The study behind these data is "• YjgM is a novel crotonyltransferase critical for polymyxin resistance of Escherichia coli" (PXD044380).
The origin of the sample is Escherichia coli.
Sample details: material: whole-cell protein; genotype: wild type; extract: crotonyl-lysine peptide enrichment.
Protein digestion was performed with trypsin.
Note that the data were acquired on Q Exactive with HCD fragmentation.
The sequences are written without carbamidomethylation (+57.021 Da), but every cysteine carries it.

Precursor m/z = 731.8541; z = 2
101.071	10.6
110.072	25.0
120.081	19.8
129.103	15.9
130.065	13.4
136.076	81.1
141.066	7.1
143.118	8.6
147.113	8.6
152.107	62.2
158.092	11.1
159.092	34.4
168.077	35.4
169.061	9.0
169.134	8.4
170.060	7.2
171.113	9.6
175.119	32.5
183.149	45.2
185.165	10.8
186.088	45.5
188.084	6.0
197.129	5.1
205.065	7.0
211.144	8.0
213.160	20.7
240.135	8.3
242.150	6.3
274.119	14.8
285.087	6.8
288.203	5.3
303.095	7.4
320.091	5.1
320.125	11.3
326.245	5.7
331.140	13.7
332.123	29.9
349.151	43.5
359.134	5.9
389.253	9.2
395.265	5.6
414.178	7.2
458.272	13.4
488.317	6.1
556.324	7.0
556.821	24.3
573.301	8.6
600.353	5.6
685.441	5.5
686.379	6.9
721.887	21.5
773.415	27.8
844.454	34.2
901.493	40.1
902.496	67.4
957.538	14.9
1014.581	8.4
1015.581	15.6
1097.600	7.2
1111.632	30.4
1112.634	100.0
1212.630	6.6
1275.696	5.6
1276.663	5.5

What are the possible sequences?
WDGM[+15.9949]LASLDSK[+68.0262]R (99%)

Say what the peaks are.
y1 (175.119), y3 (458.272), y4 (573.301), y5 (686.379), y6 (773.415), y7 (844.454), y8 (957.538), b3 (359.134), y1-NH3 (158.092), y10-CH4SO (1097.600), y11-CH4SO (1212.630), a2 (274.119), a3 (331.140), Imm-W (159.092)

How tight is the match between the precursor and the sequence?
The error is +1.0 ppm, given a calculated m/z of 731.8534.

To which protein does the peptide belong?
L-cystine-binding protein TcyJ (tcyJ, P0AEM9), residues 89 to 100.

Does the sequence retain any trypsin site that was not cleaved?
No missed cleavages.